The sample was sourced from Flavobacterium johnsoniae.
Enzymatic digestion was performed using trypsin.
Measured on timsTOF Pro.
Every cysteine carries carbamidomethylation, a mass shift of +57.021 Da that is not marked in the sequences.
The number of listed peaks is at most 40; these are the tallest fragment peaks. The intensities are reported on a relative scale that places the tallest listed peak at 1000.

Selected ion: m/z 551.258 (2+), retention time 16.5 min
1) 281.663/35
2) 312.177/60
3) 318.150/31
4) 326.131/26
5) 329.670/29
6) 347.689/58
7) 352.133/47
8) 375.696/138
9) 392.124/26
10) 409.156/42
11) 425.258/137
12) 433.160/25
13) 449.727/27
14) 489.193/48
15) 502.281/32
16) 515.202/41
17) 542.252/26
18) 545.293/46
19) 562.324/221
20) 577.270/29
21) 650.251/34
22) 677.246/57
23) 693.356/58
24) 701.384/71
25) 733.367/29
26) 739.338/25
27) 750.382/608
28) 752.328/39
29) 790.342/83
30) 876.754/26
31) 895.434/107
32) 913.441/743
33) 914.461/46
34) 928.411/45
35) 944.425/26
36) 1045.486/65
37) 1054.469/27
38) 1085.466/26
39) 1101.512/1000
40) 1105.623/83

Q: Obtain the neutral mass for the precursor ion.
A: Computed: 1100.501 Da. Method: (m/z − 1.00728) × 2.

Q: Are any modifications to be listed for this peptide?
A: No modification to report.

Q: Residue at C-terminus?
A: Arginine [R].

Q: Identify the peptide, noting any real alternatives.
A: GMYGMHIHR
Confidence: 0.99

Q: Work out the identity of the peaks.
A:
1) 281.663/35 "y4++"
2) 312.177/60 "y2"
3) 318.150/31 "?"
4) 326.131/26 "?"
5) 329.670/29 "?"
6) 347.689/58 "?"
7) 352.133/47 "b3"
8) 375.696/138 "y6++"
9) 392.124/26 "?"
10) 409.156/42 "b4"
11) 425.258/137 "y3"
12) 433.160/25 "?"
13) 449.727/27 "?"
14) 489.193/48 "internal-YGMH"
15) 502.281/32 "?"
16) 515.202/41 "?"
17) 542.252/26 "parent-H2O++"
18) 545.293/46 "y4-NH3"
19) 562.324/221 "y4"
20) 577.270/29 "?"
21) 650.251/34 "?"
22) 677.246/57 "b6"
23) 693.356/58 "y5"
24) 701.384/71 "?"
25) 733.367/29 "y6-NH3"
26) 739.338/25 "?"
27) 750.382/608 "y6"
28) 752.328/39 "?"
29) 790.342/83 "b7"
30) 876.754/26 "?"
31) 895.434/107 "?"
32) 913.441/743 "y7"
33) 914.461/46 "?"
34) 928.411/45 "?"
35) 944.425/26 "?"
36) 1045.486/65 "?"
37) 1054.469/27 "?"
38) 1085.466/26 "?"
39) 1101.512/1000 "parent"
40) 1105.623/83 "?"